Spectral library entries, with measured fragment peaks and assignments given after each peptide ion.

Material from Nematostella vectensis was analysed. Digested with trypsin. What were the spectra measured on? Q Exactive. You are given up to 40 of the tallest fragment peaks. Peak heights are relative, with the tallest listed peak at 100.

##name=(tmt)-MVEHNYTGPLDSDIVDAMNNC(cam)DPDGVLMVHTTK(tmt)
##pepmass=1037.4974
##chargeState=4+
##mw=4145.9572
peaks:
110.071	29 Imm-H
183.149	11
230.169	22 whole tag
270.107	13 internal PDG
326.170	16 internal PLD
341.181	11
369.175	11 internal PDGV
376.274	27 y1
383.191	12 internal GPLD
460.278	11 b2
477.322	40 y2
528.228	19 internal PLDSD
578.369	60 y3
585.250	12
589.320	37 b3
697.417	17 y4-H2O
715.427	100 y4
726.378	51 b4
814.495	40 y5
840.420	94 b5
945.535	31 y6
975.488	23 a6
1003.483	48 b6
1058.618	38 y7
1086.520	31 b7-H2O
1104.531	31 b7
1143.542	17 b8-H2O
1161.552	38 b8
1214.707	17 y9
1258.603	14 b9
1343.693	15 a10
1371.688	14 b10
1408.778	11 y11-H2O
1426.788	74 y11
1486.713	38 b11
1670.762	19 b13-H2O
1688.771	92 b13
1801.853	20 b14
1821.560	15
2015.950	21 b16
Reliability: 0.99